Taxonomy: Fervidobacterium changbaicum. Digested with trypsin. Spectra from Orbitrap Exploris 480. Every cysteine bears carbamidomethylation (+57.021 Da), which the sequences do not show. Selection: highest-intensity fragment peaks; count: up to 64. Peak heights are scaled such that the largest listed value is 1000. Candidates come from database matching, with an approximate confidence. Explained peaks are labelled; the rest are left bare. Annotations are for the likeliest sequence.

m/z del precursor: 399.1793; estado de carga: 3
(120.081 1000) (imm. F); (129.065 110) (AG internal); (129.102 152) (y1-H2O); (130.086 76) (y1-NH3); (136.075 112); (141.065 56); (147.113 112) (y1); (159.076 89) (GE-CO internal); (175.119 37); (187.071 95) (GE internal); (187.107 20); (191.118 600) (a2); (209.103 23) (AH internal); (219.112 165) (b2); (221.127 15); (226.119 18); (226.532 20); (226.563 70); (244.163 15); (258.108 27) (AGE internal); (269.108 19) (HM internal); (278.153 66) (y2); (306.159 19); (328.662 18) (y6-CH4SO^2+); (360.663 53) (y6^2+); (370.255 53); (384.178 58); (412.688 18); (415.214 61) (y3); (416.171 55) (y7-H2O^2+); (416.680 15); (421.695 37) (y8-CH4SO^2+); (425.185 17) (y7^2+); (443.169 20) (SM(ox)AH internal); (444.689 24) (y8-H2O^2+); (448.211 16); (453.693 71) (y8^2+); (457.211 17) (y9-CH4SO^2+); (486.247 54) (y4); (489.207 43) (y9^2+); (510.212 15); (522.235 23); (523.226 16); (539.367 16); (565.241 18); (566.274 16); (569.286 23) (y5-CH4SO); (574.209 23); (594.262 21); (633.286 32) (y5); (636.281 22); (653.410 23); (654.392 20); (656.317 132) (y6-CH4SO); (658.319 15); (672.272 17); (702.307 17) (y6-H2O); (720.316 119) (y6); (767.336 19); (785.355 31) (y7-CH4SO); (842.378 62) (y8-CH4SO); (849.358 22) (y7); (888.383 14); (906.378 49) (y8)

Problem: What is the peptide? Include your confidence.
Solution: AFAGESM(ox)AHMK
Confidence in the match: near certain, 99%

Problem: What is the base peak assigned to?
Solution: Peak m/z 120.081 -> imm. F: the immonium ion of phenylalanine.